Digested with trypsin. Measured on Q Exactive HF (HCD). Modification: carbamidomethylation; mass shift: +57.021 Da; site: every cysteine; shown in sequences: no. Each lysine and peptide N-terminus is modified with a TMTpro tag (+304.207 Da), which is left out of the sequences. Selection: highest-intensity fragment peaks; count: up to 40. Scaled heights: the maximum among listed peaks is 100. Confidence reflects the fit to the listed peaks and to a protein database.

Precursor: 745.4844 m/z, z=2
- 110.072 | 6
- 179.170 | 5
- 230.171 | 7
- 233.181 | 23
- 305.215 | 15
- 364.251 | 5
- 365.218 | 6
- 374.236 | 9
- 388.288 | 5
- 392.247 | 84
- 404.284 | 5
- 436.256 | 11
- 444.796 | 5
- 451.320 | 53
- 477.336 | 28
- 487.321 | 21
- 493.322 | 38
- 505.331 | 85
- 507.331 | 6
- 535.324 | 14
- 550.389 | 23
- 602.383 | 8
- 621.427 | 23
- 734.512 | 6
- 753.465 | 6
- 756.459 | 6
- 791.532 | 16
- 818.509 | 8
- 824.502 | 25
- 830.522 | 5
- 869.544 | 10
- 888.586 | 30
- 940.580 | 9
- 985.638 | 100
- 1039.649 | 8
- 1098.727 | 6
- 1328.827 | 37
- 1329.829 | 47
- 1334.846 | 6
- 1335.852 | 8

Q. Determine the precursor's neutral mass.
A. The expression (m/z − 1.00728) × 2 evaluates to 1488.954 Da.

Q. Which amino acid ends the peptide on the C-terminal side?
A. K = lysine.

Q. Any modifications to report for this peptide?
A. No.

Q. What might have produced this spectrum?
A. SLPPGLAVK (prob. 99%)

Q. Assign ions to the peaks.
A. 985.638 (y(7)) | 505.331 (b(2)) | 392.247 (b(1)) | 451.320 (y(1)) | 493.322 (y(7)^2) | 888.586 (y(6)) | 477.336 (a(2)) | 550.389 (y(2)) | 621.427 (y(3)) | 487.321 (b(2)-H2O) | 791.532 (y(5)) | 305.215 (intact tag) | 535.324 (PPGLAV internal) | 436.256 (PPGLA internal) | 869.544 (b(6)) | 940.580 (b(7)) | 602.383 (b(3)) | 1039.649 (b(8)) | 365.218 (LPPG internal) | 1098.727 (y(8)) | 756.459 (b(5)) | 734.512 (y(4)) | 364.251 (a(1)) | 444.796 (y(6)^2)